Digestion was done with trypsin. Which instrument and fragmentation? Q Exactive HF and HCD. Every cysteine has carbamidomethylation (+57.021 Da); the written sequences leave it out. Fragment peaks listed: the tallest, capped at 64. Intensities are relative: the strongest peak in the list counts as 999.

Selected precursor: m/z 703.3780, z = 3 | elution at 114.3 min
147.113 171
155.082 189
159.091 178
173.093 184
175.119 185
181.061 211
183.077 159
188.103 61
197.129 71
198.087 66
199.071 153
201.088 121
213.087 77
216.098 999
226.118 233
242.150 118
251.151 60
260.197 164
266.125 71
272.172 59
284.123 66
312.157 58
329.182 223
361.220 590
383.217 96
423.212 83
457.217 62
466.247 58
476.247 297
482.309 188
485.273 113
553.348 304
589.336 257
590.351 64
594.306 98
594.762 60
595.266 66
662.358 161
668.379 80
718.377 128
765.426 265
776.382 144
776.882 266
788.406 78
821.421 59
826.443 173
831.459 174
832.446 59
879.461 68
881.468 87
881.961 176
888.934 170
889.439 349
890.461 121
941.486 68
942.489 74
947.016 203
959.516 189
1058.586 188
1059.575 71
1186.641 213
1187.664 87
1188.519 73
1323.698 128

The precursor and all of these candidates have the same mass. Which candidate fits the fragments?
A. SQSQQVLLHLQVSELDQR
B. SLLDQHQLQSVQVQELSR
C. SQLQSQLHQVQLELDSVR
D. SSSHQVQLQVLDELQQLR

(C)
For the b and y ions, the match counts are 3 for A, 1 for B, 15 for C and 1 for D.

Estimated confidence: 0.99
Interpreted peaks: 175.119 y1, 188.103 a2, 198.087 b2-H2O, 199.071 b2-NH3, 216.098 b2, 242.150 int QL, 251.151 int LH, 266.125 int HQ, 312.157 b3-NH3, 329.182 b3, 361.220 y3, 476.247 y4, 589.336 y5, 662.358 y11^2, 718.377 y6, 826.443 y14^2, 831.459 y7, 881.468 y15-H2O^2, 881.961 y15-NH3^2, 942.489 y8-NH3, 947.016 y16^2, 959.516 y8, 1058.586 y9, 1186.641 y10, 1323.698 y11